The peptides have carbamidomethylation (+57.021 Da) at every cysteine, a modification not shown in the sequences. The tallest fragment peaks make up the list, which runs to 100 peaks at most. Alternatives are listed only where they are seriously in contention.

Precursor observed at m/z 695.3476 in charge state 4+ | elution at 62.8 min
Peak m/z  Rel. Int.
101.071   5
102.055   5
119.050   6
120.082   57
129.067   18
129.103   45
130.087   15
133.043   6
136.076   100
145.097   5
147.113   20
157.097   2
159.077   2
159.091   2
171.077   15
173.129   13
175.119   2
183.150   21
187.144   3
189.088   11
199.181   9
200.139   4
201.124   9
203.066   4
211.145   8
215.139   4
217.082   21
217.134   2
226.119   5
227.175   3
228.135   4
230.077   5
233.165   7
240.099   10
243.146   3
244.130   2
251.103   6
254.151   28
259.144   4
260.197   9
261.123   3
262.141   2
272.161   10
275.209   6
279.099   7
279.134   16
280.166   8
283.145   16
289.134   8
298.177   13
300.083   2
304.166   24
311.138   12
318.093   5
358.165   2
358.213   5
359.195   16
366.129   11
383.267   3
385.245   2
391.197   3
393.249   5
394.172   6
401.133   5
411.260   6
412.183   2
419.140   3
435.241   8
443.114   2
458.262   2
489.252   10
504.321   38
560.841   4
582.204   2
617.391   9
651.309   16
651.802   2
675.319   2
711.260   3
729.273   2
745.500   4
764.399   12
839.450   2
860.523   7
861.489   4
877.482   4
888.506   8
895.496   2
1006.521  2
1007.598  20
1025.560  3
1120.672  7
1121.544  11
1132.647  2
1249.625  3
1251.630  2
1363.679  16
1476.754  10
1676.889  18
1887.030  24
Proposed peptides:
1) TDSDYFYPISIINKDEILSECKK | almost certain
PTMs: only the fixed ones | Chemical formula: C124H192N28O42S | Error: +5.2 ppm | Intensity explained: 49% | Cleavages seen: 18 of 22 | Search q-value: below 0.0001 | Observed mass: 2777.361 Da
What each peak is:
* 102.055 = imm(E)
* 120.082 = imm(F)
* 129.103 = y1-H2O
* 130.087 = y1-NH3
* 133.043 = imm(C(cam))
* 136.076 = imm(Y)
* 147.113 = y1
* 189.088 = a2
* 217.082 = b2
* 275.209 = y2
* 280.166 = internal PIS-H2O
* 298.177 = internal PIS
* 300.083 = internal DSD-H2O
* 318.093 = internal DSD
* 366.129 = internal SDY
* 401.133 = b4-H2O
* 411.260 = internal PISI
* 419.140 = b4
* 435.241 = y3
* 582.204 = b5
* 651.309 = y5
* 711.260 = b6-H2O
* 729.273 = b6
* 764.399 = y6
* 877.482 = y7
* 895.496 = y15++
* 1006.521 = y8
* 1025.560 = y17++
* 1121.544 = y9
* 1249.625 = y10
* 1363.679 = y11
* 1476.754 = y12
* 1676.889 = y14
* 1887.030 = y16

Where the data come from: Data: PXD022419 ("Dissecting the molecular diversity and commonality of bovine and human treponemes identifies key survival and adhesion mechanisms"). Sample conditions: material: cell pellet. The digesting enzyme was trypsin. Mass spectrometer used: Q Exactive.